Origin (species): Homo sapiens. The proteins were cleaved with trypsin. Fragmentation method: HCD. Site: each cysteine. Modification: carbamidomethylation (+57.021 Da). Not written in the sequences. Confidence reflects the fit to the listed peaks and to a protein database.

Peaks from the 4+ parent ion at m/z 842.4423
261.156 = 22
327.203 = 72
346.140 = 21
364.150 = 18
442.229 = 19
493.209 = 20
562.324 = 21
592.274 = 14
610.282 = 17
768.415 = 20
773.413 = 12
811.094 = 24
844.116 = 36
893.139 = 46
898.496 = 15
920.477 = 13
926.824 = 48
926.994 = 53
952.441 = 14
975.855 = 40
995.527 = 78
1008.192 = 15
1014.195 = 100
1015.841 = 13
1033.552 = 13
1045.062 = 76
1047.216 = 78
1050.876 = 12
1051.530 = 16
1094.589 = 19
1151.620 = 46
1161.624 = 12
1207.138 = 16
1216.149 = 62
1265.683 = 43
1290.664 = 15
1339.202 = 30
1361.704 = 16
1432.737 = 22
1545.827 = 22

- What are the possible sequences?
  NLVDFTFVENVVHGHILAAEQLSRDSTLGGK (prob. 0.99)

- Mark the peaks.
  {"261.156": "y3", "327.203": "b3", "346.140": "internal-DFT-H2O", "364.150": "internal-DFT", "442.229": "b4", "562.324": "y6", "773.413": "y15++", "811.094": "y23+++", "844.116": "y24+++", "893.139": "y25+++", "898.496": "y17++", "920.477": "y9", "926.824": "y26+++", "926.994": "y18++", "975.855": "y27+++", "995.527": "y19++", "1014.195": "y28+++", "1033.552": "y10", "1045.062": "y20++", "1047.216": "y29+++", "1094.589": "y21++", "1151.620": "y22++", "1161.624": "y11", "1207.138": "y23-H2O++", "1216.149": "y23++", "1265.683": "y24++", "1290.664": "y12", "1339.202": "y25++", "1361.704": "y13", "1432.737": "y14", "1545.827": "y15"}

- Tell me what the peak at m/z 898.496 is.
  Assignment for m/z 898.496: y17++, i.e. the last 17 residues (HILAAEQLSRDSTLGGK), charge 2+.

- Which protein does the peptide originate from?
  Sterol-4-alpha-carboxylate 3-dehydrogenase, decarboxylating (NSDHL, Q15738), residues 233 to 263.

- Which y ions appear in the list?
  y3, y6, y9, y10, y11, y12, y13, y14, y15, y17, y18, y19, y20, y21, y22, y23, y24, y25, y26, y27, y28 and y29.